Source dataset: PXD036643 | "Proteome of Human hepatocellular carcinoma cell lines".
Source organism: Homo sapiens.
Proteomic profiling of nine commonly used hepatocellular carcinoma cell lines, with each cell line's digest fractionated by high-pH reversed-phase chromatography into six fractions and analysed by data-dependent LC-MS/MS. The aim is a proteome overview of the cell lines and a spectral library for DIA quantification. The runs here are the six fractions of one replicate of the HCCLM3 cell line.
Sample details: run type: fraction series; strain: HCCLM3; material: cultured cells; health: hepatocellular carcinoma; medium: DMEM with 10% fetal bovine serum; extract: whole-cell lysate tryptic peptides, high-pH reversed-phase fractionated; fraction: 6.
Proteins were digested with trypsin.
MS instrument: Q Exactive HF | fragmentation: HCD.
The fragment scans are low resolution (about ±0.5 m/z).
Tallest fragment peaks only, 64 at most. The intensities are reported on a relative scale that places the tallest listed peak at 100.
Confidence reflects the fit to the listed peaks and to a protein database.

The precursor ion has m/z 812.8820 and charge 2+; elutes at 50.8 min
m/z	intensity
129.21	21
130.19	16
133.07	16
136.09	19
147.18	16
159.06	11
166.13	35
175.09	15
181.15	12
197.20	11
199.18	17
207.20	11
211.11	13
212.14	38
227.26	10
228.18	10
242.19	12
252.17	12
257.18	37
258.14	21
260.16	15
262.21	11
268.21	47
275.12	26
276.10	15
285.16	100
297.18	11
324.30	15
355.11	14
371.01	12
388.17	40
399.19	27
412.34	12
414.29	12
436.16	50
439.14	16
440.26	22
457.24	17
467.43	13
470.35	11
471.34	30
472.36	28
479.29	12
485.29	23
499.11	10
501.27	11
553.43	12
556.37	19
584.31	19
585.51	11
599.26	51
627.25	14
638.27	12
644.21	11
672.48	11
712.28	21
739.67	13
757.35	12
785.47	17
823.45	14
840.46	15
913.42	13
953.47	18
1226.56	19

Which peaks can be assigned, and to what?
147.18: y1
436.16: y3
599.26: y4
712.28: y5
840.46: y6
953.47: y7
1226.56: y9
285.16: b2
399.19: b3
785.47: b6
913.42: b7
257.18: a2
644.21: a5
757.35: a6
136.09: immonium Y

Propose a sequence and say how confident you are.
FHNC[+57.0215]LIQLYC[+57.0215]EK (high, 99%)

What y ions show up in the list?
y1, y3, y4, y5, y6, y7 and y9.